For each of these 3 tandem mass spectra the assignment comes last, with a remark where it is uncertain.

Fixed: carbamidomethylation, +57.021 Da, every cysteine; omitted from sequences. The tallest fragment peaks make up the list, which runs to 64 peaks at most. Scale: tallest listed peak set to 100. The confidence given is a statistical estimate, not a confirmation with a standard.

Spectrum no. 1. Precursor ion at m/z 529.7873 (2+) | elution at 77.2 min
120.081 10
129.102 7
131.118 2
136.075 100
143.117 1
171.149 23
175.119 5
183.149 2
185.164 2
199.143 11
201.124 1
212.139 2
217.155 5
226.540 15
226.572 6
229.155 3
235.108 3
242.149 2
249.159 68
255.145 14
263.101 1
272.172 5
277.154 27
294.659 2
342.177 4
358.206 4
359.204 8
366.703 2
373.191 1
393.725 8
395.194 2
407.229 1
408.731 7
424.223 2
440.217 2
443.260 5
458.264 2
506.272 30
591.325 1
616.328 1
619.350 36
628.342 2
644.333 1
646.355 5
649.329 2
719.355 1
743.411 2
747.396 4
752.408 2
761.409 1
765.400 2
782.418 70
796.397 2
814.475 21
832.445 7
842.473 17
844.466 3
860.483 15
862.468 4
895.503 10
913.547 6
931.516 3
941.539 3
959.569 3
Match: YLYLFSPR (99%)
Share of listed intensity explained: 64%; Backbone bonds with an ion: 7 of 7; Protein: ABC transporter permease (CBS1_04835, A0ABX5QSH0); Residues: 50-57; Precursor neutral mass: 1057.560 Da; Residues whose order the peaks leave open: none
What each peak is:
- y1 +R, 175.12
- y2 +P, 272.17
- y3 +S, 359.20
- y4 +F, 506.27
- y5 +L, 619.35
- y6 +Y, 782.42
- y7 +L, 895.50
- b2 +YL, 277.15
- b3 +Y, 440.22
- y2-NH3, 255.15
- y3-NH3, 342.18
- y6-NH3, 765.40
- a2, 249.16
- int(FS), 235.11
- int(YLF), 424.22
- imm. F, 120.08
- imm. Y, 136.08

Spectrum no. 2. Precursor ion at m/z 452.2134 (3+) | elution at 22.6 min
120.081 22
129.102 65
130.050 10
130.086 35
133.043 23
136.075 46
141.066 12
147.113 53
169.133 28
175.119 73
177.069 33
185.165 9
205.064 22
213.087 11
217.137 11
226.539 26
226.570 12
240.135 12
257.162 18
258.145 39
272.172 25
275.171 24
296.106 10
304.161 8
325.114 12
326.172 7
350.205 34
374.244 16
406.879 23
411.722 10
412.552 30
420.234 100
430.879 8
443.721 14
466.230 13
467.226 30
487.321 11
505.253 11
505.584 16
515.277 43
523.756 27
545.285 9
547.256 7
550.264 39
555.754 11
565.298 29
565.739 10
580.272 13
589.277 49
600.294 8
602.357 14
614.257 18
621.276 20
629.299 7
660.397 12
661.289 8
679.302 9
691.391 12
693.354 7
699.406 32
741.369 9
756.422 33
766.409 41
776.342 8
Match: LMRNPEM(ox)YER (50%); IMRNPEM(ox)YER (50%)
I/L variants: identical fragment masses.
Precursor neutral mass: 1353.618 Da
What each peak is for the leading candidate:
- y1 +R, 175.12
- y2 +E, 304.16
- y3 +Y, 467.23
- y4 +M(ox), 614.26
- y8^2+, 555.75
- y9^2+ +M, 621.28
- b4, 515.28
- b4^2+, 258.15
- b6 +PE, 741.37
- y4-CH4SO, 550.26
- y5-CH4SO, 679.30
- y8-CH4SO^2+, 523.76
- y9-CH4SO^2+, 589.28
- a2, 217.14
- parent-CH4SO^3+, 430.88
- imm. Y, 136.08
Probable co-eluting peptide: M(ox)GPDLVQK, 2+, precursor 452.23. Ions: y1 147.11, b2 205.06, y2 275.17, y4 487.32, b6 629.30, y6 699.41, y7 756.42

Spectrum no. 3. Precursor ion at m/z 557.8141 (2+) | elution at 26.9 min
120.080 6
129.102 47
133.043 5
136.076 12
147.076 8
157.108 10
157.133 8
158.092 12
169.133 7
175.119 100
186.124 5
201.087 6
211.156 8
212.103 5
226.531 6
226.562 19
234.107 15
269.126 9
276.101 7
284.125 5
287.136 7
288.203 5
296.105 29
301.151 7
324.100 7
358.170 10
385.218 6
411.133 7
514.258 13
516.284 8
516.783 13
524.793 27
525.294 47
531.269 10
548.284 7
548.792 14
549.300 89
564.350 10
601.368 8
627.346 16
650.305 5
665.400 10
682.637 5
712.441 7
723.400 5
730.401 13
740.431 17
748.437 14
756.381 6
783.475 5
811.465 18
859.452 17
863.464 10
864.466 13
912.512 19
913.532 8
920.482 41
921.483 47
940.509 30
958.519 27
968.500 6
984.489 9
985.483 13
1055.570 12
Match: RVEEIIAER (99%)
Share of listed intensity explained: 42%; Backbone bonds with an ion: 8 of 8; Protein: ABC transporter permease (CBS1_04835, A0ABX5QSH0); Residues: 164-172; Precursor neutral mass: 1113.614 Da; Residues whose order the peaks leave open: none
What each peak is:
- y1 +R, 175.12
- y5, 601.37
- y6 +E, 730.40
- y7 +E, 859.45
- y8 +V, 958.52
- b3 +RVE, 385.22
- b4 +E, 514.26
- b5 +I, 627.35
- b6 +I, 740.43
- b7 +A, 811.47
- b8 +E, 940.51
- y1-H2O, 157.11
- y1-NH3, 158.09
- y2-NH3, 287.14
- y3-NH3, 358.17
- b6-NH3, 723.40
- a7, 783.48
- a8, 912.51
- parent-NH3^2+, 549.30

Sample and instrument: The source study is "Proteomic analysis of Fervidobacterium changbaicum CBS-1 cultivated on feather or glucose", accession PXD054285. Taxonomy: Fervidobacterium changbaicum. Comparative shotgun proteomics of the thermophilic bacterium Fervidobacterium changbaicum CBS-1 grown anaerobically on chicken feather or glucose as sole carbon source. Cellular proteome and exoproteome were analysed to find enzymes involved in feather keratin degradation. The sample: strain: CBS-1; genome: CP026721. The sample was digested using trypsin. Acquisition instrument: Orbitrap Exploris 480.